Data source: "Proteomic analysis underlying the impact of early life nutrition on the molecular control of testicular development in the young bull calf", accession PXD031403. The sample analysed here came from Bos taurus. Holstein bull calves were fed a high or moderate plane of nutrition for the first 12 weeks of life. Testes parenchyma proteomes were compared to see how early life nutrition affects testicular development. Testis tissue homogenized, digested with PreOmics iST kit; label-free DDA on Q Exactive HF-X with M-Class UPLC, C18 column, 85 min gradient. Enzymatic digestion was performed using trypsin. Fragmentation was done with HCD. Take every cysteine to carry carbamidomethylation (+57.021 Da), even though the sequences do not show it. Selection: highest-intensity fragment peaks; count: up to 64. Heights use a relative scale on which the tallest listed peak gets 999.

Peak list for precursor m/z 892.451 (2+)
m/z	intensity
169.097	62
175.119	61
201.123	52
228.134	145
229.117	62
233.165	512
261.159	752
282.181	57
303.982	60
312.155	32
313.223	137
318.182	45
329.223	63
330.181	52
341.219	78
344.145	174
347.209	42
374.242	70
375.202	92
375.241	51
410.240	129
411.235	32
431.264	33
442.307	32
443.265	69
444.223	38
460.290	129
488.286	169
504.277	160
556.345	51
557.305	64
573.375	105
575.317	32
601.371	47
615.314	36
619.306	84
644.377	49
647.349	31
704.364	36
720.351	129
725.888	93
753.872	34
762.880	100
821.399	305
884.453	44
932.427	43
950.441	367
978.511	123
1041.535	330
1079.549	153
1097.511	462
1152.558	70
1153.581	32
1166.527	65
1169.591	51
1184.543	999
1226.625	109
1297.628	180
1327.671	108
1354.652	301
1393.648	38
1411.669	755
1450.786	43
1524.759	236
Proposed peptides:
1. DAFPALQPDANPLTWK | 0.65
Measured neutral mass: 1782.887 Da
Marked peaks: 644.377 is y5; 1041.535 is y9; 1169.591 is y10 +Q; 725.888 is y13++ +PAL; 615.314 is b6; 1152.558 is y10-NH3